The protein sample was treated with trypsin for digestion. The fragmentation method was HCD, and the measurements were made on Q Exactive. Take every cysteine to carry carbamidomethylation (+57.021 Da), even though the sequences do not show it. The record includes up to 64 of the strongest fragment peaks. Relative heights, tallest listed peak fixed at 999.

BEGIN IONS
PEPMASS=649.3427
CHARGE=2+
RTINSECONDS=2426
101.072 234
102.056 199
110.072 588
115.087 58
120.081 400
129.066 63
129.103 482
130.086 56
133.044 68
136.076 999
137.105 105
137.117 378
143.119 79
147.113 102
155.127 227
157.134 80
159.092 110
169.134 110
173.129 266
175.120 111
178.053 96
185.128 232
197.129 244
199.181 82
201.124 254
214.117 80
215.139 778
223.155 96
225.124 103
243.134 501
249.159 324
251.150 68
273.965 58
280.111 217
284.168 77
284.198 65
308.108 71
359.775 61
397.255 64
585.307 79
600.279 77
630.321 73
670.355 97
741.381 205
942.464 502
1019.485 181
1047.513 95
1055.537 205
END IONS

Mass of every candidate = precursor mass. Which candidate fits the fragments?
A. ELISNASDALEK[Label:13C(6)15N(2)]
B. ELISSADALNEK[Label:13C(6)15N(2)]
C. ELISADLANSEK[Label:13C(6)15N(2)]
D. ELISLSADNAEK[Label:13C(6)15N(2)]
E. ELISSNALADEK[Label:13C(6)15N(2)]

Choice A, ELISNASDALEK[Label:13C(6)15N(2)]. b and y ions matched: 8 for A, 5 for B, 5 for C, 5 for D and 5 for E.

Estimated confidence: firm, 99%
Fragment ions: a2 215.139 | y9 942.464 | b2 243.134 | y1-H2O 137.117 | y1 155.127 | y7 741.381 | y10 1055.537 | a1 102.056 | b2-H2O 225.124 | y6 670.355 | y2 284.168 | y3 397.255